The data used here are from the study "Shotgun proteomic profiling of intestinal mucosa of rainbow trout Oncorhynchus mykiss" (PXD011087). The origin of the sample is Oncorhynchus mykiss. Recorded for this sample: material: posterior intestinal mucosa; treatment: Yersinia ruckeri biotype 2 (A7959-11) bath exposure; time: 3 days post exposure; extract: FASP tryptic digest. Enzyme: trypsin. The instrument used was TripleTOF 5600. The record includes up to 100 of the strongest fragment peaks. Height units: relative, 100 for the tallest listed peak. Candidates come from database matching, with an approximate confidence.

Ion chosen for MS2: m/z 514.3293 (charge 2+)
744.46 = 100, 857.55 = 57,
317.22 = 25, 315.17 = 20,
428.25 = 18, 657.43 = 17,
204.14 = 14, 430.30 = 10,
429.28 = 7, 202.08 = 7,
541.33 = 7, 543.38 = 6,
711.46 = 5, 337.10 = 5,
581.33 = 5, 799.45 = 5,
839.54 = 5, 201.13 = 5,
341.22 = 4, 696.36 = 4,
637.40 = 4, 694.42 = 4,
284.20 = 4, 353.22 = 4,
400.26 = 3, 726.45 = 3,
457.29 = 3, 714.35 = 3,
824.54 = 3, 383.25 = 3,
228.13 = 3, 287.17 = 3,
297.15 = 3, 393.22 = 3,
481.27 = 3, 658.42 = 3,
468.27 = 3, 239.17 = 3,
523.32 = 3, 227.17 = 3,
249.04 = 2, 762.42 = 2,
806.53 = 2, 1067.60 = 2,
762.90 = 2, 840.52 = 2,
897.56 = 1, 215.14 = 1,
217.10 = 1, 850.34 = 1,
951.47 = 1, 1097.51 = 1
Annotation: 204.14 (y2 +GK) | 317.22 (y3 +L) | 430.30 (y4 +I) | 543.38 (y5 +L) | 657.43 (y6 +N) | 744.46 (y7 +S) | 857.55 (y8 +L) | 429.28 (y8²⁺) | 284.20 (b3 +GLL) | 711.46 (b7) | 824.54 (b8 +L) | 726.45 (y7-H2O) | 839.54 (y8-H2O) | 840.52 (y8-NH3) | 353.22 (b4-H2O) | 581.33 (b6-NH3) | 694.42 (b7-NH3) | 806.53 (b8-H2O) | 201.13 (internal LS) | 202.08 (internal SN) | 228.13 (internal NL) | 341.22 (internal NLI) | 428.25 (internal LLSN)
Candidates:
- GLLSNLILGK [confident]
Monoisotopic mass: 1026.6437 Da; Intensity explained: 76%; Cleavages seen: 7 of 9; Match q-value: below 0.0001; Neutral mass: 1026.644 Da; Residues whose order the peaks leave open: G1-L2, G9-K10